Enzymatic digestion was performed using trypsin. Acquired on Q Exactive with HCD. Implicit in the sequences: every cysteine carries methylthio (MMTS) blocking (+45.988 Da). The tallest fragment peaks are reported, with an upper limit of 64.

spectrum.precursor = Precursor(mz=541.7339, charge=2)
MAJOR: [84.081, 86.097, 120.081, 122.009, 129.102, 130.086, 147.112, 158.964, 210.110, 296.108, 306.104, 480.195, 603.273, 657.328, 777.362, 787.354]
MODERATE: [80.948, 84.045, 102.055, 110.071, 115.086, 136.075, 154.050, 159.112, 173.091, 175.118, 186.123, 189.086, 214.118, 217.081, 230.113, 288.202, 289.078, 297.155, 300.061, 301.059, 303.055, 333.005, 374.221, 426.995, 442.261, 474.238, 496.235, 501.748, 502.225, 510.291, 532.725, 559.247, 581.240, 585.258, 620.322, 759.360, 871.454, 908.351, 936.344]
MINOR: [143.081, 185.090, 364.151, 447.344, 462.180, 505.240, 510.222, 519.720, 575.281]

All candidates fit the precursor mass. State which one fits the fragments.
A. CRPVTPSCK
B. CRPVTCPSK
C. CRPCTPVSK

The answer is CRPVTPSCK, option A.

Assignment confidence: 99%
Fragment assignments:
m/z 84.081: imm. K-NH3
m/z 122.009: a1
m/z 129.102: y1-H2O
m/z 130.086: y1-NH3
m/z 147.112: y1
m/z 289.078: b2-NH3
m/z 296.108: y2
m/z 306.104: b2
m/z 462.180: y4-H2O
m/z 480.195: y4
m/z 502.225: b4
m/z 532.725: p-H2O 2+
m/z 575.281: a5
m/z 581.240: y5
m/z 585.258: b5-H2O
m/z 603.273: b5
m/z 759.360: a7
m/z 777.362: y7
m/z 787.354: b7
m/z 936.344: b8